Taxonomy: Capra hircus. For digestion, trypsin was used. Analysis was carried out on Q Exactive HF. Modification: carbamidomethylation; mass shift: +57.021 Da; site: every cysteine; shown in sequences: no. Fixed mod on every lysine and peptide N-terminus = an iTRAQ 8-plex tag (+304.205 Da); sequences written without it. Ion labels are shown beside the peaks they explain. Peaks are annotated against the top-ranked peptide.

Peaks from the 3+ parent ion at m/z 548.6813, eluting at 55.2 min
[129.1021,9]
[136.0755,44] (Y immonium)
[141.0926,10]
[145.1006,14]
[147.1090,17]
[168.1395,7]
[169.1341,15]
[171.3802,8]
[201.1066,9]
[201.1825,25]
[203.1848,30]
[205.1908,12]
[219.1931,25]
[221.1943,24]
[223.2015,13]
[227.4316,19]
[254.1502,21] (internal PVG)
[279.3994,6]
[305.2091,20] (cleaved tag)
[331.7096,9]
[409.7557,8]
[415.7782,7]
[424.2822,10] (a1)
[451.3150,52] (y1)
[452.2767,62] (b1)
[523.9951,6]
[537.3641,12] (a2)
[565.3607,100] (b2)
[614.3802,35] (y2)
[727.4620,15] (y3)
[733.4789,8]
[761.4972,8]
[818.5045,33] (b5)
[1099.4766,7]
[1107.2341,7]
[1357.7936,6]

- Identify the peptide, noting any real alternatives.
  FLPVGVLYK
Assignment confidence: very strong

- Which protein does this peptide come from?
  6-pyruvoyl tetrahydrobiopterin synthase (PTS, A0A452G3C5), residues 121 to 129 (not unique: other genes encoding it, 1).

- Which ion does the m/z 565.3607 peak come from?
  What appears at m/z 565.3607 is b2, namely the first 2 residues (FL), charge 1+.

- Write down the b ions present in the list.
  b1, b2 and b5.

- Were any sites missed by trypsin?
  No site was missed.